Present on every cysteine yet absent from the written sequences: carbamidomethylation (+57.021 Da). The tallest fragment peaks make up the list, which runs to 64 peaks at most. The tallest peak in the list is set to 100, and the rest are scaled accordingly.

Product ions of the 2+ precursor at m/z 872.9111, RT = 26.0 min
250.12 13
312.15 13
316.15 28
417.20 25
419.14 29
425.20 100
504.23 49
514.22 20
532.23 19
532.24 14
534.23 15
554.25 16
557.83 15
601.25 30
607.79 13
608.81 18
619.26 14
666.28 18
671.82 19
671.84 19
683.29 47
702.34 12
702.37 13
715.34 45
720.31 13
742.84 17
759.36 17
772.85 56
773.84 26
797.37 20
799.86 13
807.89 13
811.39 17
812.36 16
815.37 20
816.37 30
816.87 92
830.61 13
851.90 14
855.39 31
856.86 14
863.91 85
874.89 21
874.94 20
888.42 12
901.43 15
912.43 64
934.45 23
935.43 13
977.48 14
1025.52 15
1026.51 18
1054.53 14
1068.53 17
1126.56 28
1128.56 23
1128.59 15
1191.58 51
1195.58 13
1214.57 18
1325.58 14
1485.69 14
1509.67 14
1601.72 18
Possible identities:
* LSDSESTLTKEEYDK (prob. 0.99)
PTMs: none | Chemical formula: C73H117N17O32 | Precursor error: +1.5 ppm | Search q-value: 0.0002
Fragment assignments:
y3 425.20
precursor-H2O++ 863.91
y7 912.43
y13++ 772.85
b11 1191.58
a5 504.23
y5 683.29
y12++ 715.34
b6-H2O 601.25
y14++ 816.37
int. SDSE 419.14
b3 316.15
y9 1126.56
b9 934.45
b8-H2O 815.37
b5-H2O 514.22
b5 532.23
y11++ 671.82
y8 13C 1026.51
y6 811.39
y4 554.25
y8 1025.52
b6 619.26
b7 720.31
b14++ 799.86
y10-H2O 1195.58

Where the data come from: organism=Adineta vaga. Sample conditions: material: whole animal soluble protein extract. Digest: trypsin. Measurements were performed with timsTOF Pro as the instrument.